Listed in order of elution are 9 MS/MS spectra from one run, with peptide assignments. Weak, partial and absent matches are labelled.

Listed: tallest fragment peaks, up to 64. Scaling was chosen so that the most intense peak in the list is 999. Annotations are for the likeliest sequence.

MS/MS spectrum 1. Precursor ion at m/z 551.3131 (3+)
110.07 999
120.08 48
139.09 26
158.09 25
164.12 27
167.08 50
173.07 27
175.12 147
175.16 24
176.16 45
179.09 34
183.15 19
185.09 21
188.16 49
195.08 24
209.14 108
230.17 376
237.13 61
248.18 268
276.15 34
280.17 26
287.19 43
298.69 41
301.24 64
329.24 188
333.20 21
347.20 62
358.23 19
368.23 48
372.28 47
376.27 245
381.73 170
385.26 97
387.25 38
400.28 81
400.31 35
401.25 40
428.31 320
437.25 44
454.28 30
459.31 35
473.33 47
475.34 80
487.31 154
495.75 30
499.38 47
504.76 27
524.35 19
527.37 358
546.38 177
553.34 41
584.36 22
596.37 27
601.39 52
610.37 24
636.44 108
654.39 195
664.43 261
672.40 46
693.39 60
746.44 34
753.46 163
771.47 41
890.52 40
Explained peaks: 110.07 -> imm. H | 158.09 -> y1-17 | 175.12 -> y1 | 209.14 -> int VH-28 | 230.17 -> intact tag | 237.13 -> int VH | 301.24 -> a1 | 329.24 -> b1 | 368.23 -> y3-17 | 385.26 -> y3 | 400.31 -> a2 | 401.25 -> b5^2 | 428.31 -> b2 | 437.25 -> int HVTV | 454.28 -> y4-98 | 499.38 -> a3 | 527.37 -> b3 | 553.34 -> y5-98 | 636.44 -> a4 | 654.39 -> y6-98 | 664.43 -> b4 | 753.46 -> y7-98 | 890.52 -> y8-98
Putative peptide: (tmt)-VVVHHVTVS(ph)PLR - 98%

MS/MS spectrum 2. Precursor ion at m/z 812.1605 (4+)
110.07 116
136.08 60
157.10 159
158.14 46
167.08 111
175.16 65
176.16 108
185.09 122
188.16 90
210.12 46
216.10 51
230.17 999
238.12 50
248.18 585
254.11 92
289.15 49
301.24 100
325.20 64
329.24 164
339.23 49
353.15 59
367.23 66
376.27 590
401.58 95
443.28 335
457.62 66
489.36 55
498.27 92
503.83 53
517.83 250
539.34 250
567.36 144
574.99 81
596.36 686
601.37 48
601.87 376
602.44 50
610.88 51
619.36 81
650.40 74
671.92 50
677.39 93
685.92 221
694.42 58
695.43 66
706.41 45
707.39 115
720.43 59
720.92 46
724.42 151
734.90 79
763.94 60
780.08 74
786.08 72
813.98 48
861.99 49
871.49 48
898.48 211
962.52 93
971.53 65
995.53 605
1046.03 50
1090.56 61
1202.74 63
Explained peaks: 110.07 -> imm. H | 136.08 -> imm. Y | 157.10 -> int PS-28 | 167.08 -> int PS-18 | 185.09 -> int PS | 216.10 -> int SQ | 230.17 -> intact tag | 301.24 -> a1 | 329.24 -> b1 | 376.27 -> y1 | 443.28 -> b2 | 498.27 -> y7^2 | 517.83 -> b5^2 | 539.34 -> y2 | 567.36 -> b6^2 | 596.36 -> y3 | 601.87 -> b7-98^2 | 650.40 -> b8-98^2 | 677.39 -> b4 | 685.92 -> b9-98^2 | 707.39 -> y4-17 | 724.42 -> y4 | 734.90 -> b9^2 | 898.48 -> y6 | 995.53 -> y7 | 1202.74 -> b7-98
Putative peptide: (tmt)-VNPHK(tmt)VS(ph)PASS(ph)VDSNIPSSQGYK(tmt) - 40%; else (tmt)-VNPHK(tmt)VS(ph)PAS(ph)SVDSNIPSSQGYK(tmt) - 30%; else (tmt)-VNPHK(tmt)VS(ph)PASSVDS(ph)NIPSSQGYK(tmt) - 25%

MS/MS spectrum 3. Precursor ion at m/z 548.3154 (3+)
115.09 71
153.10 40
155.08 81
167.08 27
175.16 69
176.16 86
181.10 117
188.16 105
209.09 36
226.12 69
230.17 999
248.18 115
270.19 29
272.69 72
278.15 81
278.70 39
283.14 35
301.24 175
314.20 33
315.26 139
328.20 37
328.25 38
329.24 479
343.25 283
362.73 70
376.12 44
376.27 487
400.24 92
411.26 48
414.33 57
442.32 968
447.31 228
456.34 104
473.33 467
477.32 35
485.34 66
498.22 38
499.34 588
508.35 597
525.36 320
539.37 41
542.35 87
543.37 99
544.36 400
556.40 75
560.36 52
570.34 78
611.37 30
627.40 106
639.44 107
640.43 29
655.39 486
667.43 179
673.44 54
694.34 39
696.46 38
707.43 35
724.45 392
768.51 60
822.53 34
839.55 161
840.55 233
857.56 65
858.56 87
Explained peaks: 230.17 -> intact tag | 272.69 -> y3^2 | 283.14 -> int PQG | 301.24 -> a1 | 314.20 -> y4-98^2 | 329.24 -> b1 | 362.73 -> y5-98^2 | 376.12 -> int PPT(ph) | 376.27 -> y1 | 411.26 -> y6-98^2 | 414.33 -> a2 | 442.32 -> b2 | 447.31 -> y2 | 539.37 -> b3 | 544.36 -> y3 | 627.40 -> y4-98 | 639.44 -> a4 | 667.43 -> b4 | 696.46 -> a5 | 707.43 -> b5-17 | 724.45 -> b5
Putative peptide: (tmt)-VLPQGPPT(ph)PAK(tmt) - 99%

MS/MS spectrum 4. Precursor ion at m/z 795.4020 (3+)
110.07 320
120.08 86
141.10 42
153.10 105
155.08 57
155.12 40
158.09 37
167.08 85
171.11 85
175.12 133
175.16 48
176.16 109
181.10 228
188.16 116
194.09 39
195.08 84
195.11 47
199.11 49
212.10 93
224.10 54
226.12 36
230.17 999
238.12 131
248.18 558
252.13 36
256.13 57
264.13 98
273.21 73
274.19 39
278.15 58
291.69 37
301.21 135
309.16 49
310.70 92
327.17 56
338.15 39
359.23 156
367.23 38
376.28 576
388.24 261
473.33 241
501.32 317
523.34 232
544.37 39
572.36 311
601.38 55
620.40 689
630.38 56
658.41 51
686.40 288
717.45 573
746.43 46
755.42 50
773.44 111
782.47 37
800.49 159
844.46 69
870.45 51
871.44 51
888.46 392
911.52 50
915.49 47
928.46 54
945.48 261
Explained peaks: 120.08 -> imm. F | 155.08 -> int GP | 171.11 -> int PT-28 | 181.10 -> int PT-18 | 195.11 -> int PP | 199.11 -> int PT | 230.17 -> intact tag | 238.12 -> int GPT-18 | 256.13 -> int GPT | 273.21 -> a1 | 301.21 -> b1 | 310.70 -> y3^2 | 327.17 -> int GPTA | 359.23 -> y4^2 | 376.28 -> y1 | 388.24 -> b2 | 473.33 -> a3 | 501.32 -> b3 | 523.34 -> y2 | 544.37 -> a4 | 572.36 -> b4 | 620.40 -> y3 | 658.41 -> a5 | 686.40 -> b5 | 717.45 -> y4 | 755.42 -> b6-18 | 773.44 -> b6 | 800.49 -> y5-98 | 870.45 -> b7-18 | 871.44 -> b7-17 | 888.46 -> b7 | 928.46 -> b8-17 | 945.48 -> b8
Putative peptide: (tmt)-ASIANSDGPTAGSQT(ph)PPFK(tmt) - 90%

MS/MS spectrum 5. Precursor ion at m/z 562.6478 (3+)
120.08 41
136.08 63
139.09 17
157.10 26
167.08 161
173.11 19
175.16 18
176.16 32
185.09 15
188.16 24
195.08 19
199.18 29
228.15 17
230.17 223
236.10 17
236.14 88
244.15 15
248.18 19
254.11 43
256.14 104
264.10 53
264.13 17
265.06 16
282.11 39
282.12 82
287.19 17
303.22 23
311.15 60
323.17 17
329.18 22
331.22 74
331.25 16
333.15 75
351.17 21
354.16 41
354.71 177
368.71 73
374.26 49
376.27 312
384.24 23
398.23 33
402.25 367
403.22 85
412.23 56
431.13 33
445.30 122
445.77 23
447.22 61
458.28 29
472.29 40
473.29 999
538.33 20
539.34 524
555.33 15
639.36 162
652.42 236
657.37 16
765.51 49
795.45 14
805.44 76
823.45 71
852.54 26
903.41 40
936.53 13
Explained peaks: 136.08 -> imm. Y | 157.10 -> int PS-28 | 167.08 -> int PS-18 | 185.09 -> int PS | 230.17 -> intact tag | 265.06 -> int PS(ph) | 303.22 -> a1 | 331.22 -> b1 | 374.26 -> a2 | 376.27 -> y1 | 384.24 -> b2-18 | 402.25 -> b2 | 445.30 -> a3 | 473.29 -> b3 | 539.34 -> y2 | 639.36 -> b5-98 | 652.42 -> y3 | 765.51 -> y4 | 823.45 -> b7-98 | 852.54 -> y5 | 903.41 -> b7-18 | 936.53 -> b8-98
Putative peptide: (tmt)-TAAPS(ph)PSLLYK(tmt) - 98%

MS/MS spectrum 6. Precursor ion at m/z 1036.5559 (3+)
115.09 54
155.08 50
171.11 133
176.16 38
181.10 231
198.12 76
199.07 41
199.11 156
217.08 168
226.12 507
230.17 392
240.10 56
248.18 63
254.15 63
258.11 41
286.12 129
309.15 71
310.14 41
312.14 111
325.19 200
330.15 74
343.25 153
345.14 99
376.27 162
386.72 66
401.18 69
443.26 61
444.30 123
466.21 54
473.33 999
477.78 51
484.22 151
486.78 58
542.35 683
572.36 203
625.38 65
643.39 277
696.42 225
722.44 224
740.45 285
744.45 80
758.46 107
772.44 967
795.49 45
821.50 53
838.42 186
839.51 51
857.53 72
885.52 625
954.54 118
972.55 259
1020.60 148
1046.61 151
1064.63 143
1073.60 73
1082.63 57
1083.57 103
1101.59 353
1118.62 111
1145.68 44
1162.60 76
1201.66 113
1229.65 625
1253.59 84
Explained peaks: 230.17 -> intact tag | 376.27 -> y1 | 386.72 -> y5^2 | 443.26 -> y6^2 | 473.33 -> y2 | 477.78 -> y7-18^2 | 486.78 -> y7^2 | 542.35 -> y3-18 | 772.44 -> y5 | 885.52 -> y6 | 954.54 -> y7-18 | 972.55 -> y7 | 1083.57 -> y8-18 | 1101.59 -> y8
Putative peptide: (tmt)-AYERHVLLLGFT(ph)PLSESIPDSPK(tmt) - 40%; else (tmt)-AYERHVLLLGFTPLS(ph)ESIPDSPK(tmt) - 40%

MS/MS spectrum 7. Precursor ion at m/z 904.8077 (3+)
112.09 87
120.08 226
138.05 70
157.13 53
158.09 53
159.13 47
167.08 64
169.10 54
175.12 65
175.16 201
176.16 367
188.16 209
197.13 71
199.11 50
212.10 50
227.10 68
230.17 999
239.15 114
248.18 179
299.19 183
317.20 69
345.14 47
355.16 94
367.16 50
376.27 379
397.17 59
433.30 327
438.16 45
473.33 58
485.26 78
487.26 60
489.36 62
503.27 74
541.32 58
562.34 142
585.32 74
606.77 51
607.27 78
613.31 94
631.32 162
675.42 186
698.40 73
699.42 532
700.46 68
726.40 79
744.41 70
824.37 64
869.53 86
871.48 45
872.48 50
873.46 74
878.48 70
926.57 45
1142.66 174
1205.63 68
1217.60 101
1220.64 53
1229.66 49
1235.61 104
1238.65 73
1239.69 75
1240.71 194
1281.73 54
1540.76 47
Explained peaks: 112.09 -> imm. R-17 | 120.08 -> imm. F | 230.17 -> intact tag | 345.14 -> int TQD | 355.16 -> int PEQ | 376.27 -> y1 | 397.17 -> b1 | 433.30 -> y2 | 485.26 -> b3-98 | 562.34 -> y3 | 613.31 -> b4-98 | 675.42 -> y4 | 699.42 -> y10^2 | 726.40 -> b5-98 | 824.37 -> b5 | 871.48 -> y13^2 | 873.46 -> b6-98 | 1142.66 -> y8 | 1217.60 -> b9-98 | 1281.73 -> y9-17
Putative peptide: (tmt)-S(ph)GEQIFTQDVRPEQLLEGK(tmt) - 75%; else (tmt)-SGEQIFT(ph)QDVRPEQLLEGK(tmt) - 20%

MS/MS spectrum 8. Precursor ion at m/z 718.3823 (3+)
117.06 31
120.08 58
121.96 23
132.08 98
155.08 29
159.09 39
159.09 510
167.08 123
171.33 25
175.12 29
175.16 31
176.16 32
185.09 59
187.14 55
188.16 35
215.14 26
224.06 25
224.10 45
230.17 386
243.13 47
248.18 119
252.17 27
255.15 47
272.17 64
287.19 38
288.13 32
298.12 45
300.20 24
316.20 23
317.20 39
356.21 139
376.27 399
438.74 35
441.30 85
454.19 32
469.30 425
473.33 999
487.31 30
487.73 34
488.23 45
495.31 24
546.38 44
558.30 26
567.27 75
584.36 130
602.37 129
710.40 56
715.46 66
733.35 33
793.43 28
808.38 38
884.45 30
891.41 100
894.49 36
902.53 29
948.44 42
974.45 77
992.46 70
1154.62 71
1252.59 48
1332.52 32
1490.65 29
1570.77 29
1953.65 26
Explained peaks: 159.09 -> imm. W | 167.08 -> int PS-18 | 185.09 -> int PS | 187.14 -> int TI-28 | 215.14 -> int TI | 230.17 -> intact tag | 243.13 -> int IE | 287.19 -> b1 | 356.21 -> b2-98 | 376.27 -> y1 | 454.19 -> b2 | 469.30 -> b3-98 | 473.33 -> y2 | 567.27 -> b3 | 584.36 -> y3-18 | 602.37 -> y3 | 710.40 -> b6-98 | 715.46 -> y4 | 733.35 -> b5-18 | 808.38 -> b6 | 891.41 -> b7-18 | 992.46 -> b8-18 | 1154.62 -> b10-98 | 1252.59 -> b10
Putative peptide: (tmt)-GS(ph)LPSGTTIEWLEPK(tmt) - 99%

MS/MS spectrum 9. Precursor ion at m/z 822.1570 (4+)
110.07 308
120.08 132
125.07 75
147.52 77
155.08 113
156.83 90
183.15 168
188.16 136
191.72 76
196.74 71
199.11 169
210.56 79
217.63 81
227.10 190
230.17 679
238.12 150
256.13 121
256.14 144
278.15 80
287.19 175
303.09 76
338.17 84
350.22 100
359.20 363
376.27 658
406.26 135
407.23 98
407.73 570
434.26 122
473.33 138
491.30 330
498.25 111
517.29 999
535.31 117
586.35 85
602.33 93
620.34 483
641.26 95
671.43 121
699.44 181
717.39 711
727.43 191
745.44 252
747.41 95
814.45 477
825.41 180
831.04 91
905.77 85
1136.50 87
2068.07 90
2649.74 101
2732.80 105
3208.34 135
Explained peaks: 110.07 -> imm. H | 120.08 -> imm. F | 155.08 -> int PG | 199.11 -> int PE-28 | 227.10 -> int PE | 230.17 -> intact tag | 238.12 -> int PGT-18 | 256.13 -> int PGT | 287.19 -> b1 | 359.20 -> y4^2 | 376.27 -> y1 | 406.26 -> a2 | 407.73 -> y5^2 | 434.26 -> b2 | 491.30 -> y2 | 498.25 -> int PGTIE | 517.29 -> b3-98 | 602.33 -> y3-18 | 620.34 -> y3 | 641.26 -> int PWNNE | 717.39 -> y4 | 727.43 -> b5-98 | 814.45 -> y5 | 825.41 -> b5
Putative peptide: (tmt)-GFT(ph)PIPGTIEMLHPWNNEGAPPEDK(tmt) - 85%; else (tmt)-GFTPIPGT(ph)IEMLHPWNNEGAPPEDK(tmt) - 5%

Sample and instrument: The origin of the sample is Homo sapiens. Experimental condition: strain: KKU-213; material: biliary tract cancer cells; extract: IMAC phosphopeptide enrichment. The digestion used trypsin. Acquired on Q Exactive.